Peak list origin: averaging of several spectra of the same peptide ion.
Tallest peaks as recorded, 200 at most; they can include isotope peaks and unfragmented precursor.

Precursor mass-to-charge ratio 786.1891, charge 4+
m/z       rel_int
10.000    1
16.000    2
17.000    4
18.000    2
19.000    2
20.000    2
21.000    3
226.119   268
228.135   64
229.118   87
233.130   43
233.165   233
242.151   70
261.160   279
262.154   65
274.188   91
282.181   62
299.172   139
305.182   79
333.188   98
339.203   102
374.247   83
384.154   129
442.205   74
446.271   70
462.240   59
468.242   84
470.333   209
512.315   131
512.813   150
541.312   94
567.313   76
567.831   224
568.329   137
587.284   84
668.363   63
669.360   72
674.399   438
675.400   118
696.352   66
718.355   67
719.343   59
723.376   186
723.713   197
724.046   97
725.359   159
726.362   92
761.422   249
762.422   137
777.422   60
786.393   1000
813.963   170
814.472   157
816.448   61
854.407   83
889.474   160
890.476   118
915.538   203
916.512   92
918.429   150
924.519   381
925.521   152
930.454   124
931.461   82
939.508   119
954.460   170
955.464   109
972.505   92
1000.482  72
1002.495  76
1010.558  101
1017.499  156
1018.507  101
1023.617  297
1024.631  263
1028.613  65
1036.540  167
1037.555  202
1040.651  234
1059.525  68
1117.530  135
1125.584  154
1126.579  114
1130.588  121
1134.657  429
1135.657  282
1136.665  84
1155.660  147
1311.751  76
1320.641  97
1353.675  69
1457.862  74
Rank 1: NALYQQAEVIINQQAPLIPIYYQPLIK (0.90)
PTMs: none; Elemental formula: C148H233N35O40; Calculated monoisotopic mass: 3140.7274 Da; Bond coverage: 10 of 26; From protein: Probable deoxycholate-binding periplasmic protein YgiS (ygiS, Q46863); Protein positions: 481-507; Species: Escherichia coli; Residues the ladder does not order: N1-L3, A7-E8, I11-A15, P16-I18, P19-I20, Y21-Q23, P24-K27
Fragment matches: 470.333 y4 | 924.519 y7 | 1134.657 y9 | 567.831 y9 2+ | 1457.862 y12 | 299.172 b3 | 462.240 b4 | 718.355 b6 | 918.429 b8 | 1017.499 b9 | 1130.588 b10 | 1000.482 b9-NH3 | 282.181 internal-APL | 339.203 internal-QPL | 442.205 internal-NQQA | 568.329 y9 2+ isotope | 925.521 y7 isotope | 1018.507 b9 isotope | 1135.657 y9 isotope | 1136.665 y9 2nd isotope

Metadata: Organism of origin: Escherichia coli. Fragmentation mode: HCD.